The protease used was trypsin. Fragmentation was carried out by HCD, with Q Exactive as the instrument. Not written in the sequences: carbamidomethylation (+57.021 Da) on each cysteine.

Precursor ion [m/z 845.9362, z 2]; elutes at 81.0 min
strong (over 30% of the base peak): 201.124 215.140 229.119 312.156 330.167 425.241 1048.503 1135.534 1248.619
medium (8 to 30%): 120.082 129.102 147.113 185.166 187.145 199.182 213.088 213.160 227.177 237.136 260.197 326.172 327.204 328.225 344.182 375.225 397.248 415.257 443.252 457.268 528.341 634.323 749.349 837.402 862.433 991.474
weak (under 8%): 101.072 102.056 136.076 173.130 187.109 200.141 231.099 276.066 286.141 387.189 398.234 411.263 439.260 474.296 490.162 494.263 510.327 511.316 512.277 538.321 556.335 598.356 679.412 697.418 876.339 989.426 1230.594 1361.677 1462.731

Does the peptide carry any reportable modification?
None.

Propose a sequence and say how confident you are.
VETLLSGEIDCVDLK, probability 0.99

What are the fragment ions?
147.11 y(1) | 260.20 y(2) | 375.23 y(3) | 474.30 y(4) | 634.32 y(5) | 749.35 y(6) | 862.43 y(7) | 991.47 y(8) | 1048.50 y(9) | 1135.53 y(10) | 1248.62 y(11) | 1462.73 y(13) | 229.12 b(2) | 330.17 b(3) | 443.25 b(4) | 556.34 b(5) | 129.10 y(1)-18 | 457.27 y(4)-17 | 1230.59 y(11)-18 | 312.16 b(3)-18 | 425.24 b(4)-18 | 538.32 b(5)-18 | 201.12 a(2) | 415.26 a(4) | 528.34 a(5) | 187.15 TL-28 internal | 199.18 LL-28 internal | 213.09 ET-18 internal | 215.14 TL internal | 227.18 LL internal | 231.10 ET internal | 276.07 DC internal | 326.17 ETL-18 internal | 328.23 TLL internal | 344.18 ETL internal | 387.19 LSGE internal | 490.16 DCVD internal | 102.06 imm E

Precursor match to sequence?
Theoretical m/z 845.9320; mass error +4.9 ppm.

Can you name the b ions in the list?
b2, b3, b4 and b5.

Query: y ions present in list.
y1, y2, y3, y4, y5, y6, y7, y8, y9, y10, y11 and y13.

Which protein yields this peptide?
Serine decarboxylase (AXG93_1420s1010, A0A176VWP5), residues 245 to 259.